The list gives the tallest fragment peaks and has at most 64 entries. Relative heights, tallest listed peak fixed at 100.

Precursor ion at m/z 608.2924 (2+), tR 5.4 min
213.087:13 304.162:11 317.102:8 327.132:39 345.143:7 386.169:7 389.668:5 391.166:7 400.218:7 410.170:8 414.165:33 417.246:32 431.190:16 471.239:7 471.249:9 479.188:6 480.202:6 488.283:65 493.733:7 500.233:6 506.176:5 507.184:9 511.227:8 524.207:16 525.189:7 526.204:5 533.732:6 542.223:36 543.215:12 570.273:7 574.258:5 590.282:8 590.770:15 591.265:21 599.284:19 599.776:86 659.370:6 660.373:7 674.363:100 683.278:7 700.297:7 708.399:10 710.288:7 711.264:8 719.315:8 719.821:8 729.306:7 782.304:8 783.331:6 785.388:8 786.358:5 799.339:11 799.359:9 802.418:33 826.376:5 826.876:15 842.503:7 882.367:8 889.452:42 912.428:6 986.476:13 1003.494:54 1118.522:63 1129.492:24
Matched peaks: 304.162 [y2], 417.246 [y3], 488.283 [y4], 674.363 [y5], 802.418 [y6], 889.452 [y7], 1003.494 [y8], 1118.522 [y9], 213.087 [b2], 327.132 [b3], 414.165 [b4], 542.223 [b5], 799.339 [b7], 912.428 [b8], 400.218 [y3-17], 785.388 [y6-17], 986.476 [y8-17], 493.733 [y8-17^2], 524.207 [b5-18], 525.189 [b5-17], 710.288 [b6-18], 782.304 [b7-17], 386.169 [a4], 599.284 [parent-18^2], 599.776 [parent-17^2]
Leading candidate: PDNSQWALER (99%)
Monoisotopic mass: 1214.5680 Da
Mass error: +1.8 ppm
Backbone bonds with an ion: 8 of 9
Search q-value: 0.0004
Protein match: Beta-xylanase (Cthe_1838, A3DGI0)
Species: Acetivibrio thermocellus
Measured neutral mass: 1214.570 Da

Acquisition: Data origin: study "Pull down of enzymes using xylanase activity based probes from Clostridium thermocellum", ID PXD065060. Derived from Acetivibrio thermocellus DSM 2360. Sample details: strain: DSM 2360; material: secretome; medium: MTC medium with cellobiose. Digestion protease: trypsin. Data acquired on timsTOF HT.